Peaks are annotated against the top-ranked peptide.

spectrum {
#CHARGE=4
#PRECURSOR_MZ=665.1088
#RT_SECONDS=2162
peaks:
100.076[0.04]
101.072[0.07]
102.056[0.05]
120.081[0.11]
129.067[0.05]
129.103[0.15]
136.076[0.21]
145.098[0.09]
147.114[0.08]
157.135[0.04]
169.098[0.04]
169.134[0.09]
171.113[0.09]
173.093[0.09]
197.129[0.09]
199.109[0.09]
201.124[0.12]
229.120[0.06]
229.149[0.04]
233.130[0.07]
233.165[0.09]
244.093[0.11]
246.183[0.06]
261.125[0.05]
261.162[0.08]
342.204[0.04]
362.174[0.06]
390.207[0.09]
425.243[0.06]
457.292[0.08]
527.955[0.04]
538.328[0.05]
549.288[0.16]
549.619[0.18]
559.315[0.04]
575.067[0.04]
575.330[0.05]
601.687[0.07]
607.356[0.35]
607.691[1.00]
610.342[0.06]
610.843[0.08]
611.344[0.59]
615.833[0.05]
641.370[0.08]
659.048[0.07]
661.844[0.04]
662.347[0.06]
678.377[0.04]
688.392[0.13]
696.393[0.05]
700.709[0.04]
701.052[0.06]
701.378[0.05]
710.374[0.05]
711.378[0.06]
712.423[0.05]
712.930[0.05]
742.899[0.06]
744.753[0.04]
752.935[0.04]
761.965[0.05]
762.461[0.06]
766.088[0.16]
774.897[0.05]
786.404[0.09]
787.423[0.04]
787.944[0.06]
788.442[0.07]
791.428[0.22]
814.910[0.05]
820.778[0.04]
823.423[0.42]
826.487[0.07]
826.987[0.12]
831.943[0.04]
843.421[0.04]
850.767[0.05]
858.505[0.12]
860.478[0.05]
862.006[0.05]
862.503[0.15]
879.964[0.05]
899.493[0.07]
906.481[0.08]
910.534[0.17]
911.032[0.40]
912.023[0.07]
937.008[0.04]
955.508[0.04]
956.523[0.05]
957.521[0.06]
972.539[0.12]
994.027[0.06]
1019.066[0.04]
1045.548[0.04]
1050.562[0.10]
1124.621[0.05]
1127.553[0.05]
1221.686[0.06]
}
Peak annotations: y12^2 at 710.37; y13^2 at 774.90; y14^2 at 823.42; y14^3 at 549.29; y15^2 at 879.96; y17^2 at 994.03; y18^2 at 1050.56; y18^3 at 700.71; y20^3 at 766.09; b2 at 199.11; b3 at 362.17; b7 at 786.40; b8 at 899.49; y12-CH4SO^2 at 678.38; y12-H2O^2 at 701.38; y13-CH4SO^2 at 742.90; y14-CH4SO^2 at 791.43; y14-NH3^2 at 814.91; b15-NH3^2 at 860.48; a2 at 171.11; imm(Q) at 101.07; imm(E) at 102.06; imm(Y) at 136.08; y14^3+i at 549.62
Likeliest peptide: TPYPVIDLLPEQKELDRLGGTM(ox)R - 0.90
Mass error: +6.3 ppm
Explained intensity: 25%
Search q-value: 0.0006
From protein: CTP synthase (pyrG, A0A1M6KBS1)
Residues: 410-432
Measured neutral mass: 2656.406 Da
Order not shown by the fragments: T1-P2, P4-V5, Q12-R23

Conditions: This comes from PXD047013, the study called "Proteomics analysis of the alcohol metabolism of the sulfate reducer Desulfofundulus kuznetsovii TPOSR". Material from Desulfofundulus sp. TPOSR was analysed. Experimental condition: strain: TPOSR (DSM 110707); genome: GCF_011393055.1; material: cells; treatment: lactate (20 mM) as electron donor; time: mid-exponential phase. The proteins had been digested by trypsin. Acquisition details: instrument Orbitrap Exploris 480, fragmentation HCD.